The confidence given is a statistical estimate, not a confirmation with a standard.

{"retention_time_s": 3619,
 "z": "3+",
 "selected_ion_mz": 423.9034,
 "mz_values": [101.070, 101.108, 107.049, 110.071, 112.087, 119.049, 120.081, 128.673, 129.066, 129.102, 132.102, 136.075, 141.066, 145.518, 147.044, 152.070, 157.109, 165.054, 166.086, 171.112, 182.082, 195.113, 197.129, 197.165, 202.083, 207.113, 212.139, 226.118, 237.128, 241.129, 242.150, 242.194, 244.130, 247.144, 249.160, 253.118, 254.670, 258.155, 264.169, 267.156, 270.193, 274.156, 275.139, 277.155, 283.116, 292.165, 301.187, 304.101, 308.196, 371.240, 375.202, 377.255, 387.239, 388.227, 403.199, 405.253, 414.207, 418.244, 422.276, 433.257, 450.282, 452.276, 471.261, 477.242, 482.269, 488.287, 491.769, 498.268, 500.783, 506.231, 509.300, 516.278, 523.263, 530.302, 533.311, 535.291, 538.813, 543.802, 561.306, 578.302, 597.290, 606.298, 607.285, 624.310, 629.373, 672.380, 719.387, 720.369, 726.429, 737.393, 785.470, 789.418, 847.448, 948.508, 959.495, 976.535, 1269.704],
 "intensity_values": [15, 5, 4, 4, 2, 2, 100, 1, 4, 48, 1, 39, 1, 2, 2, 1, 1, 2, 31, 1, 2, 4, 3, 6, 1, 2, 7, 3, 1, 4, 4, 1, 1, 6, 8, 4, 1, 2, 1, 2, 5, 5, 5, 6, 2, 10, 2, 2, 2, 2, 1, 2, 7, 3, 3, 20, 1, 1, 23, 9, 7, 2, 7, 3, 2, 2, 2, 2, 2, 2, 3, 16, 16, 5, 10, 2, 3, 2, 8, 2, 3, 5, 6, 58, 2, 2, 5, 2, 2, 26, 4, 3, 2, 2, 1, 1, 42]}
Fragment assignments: y1+ +F 166.086, y2+ +S 253.118, y4+ +RN 523.263, y5+ +T 624.310, y6+ +L 737.393, b2+ +KY 292.165, b3+ +L 405.253, b4+ +Q 533.311, b4++ 267.156, b7++ +LTR 452.276, b8++ +N 509.300, y4-NH3+ 506.231, y5-H2O+ 606.298, y5-NH3+ 607.285, y6-H2O+ 719.387, y6-NH3+ 720.369, y7-H2O+ 847.448, b2-H2O+ 274.156, b2-NH3+ 275.139, b3-H2O+ 387.239, b3-NH3+ 388.227, b4-NH3+ 516.278, b4-H2O++ 258.155, b5-NH3+ 629.373, b8-NH3++ 500.783, b9-H2O++ 543.802, a1+ 101.108, a2+ 264.169, a3+ 377.255, int(NS) 202.083, int(LQ) 242.150, int(YL-CO) 249.160, int(YL) 277.155, int(LTR) 371.240, imm. Q 101.070, imm. R-NH3 112.087, imm. F 120.081, imm. Y 136.075
Interpretation: KYLQLTRNSF
Confidence: 99%
Modifications: none; Monoisotopic mass: 1268.6877 Da; Bonds covered: 8 of 9; Species: Homo sapiens; Measured neutral mass: 1268.688 Da; Residues whose order the peaks leave open: K1-Y2

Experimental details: This sample is of Homo sapiens origin. The sample: extract: MHC class I immunoprecipitated peptides. These are peptides measured without any protease digest. What were the spectra measured on? orbitrap.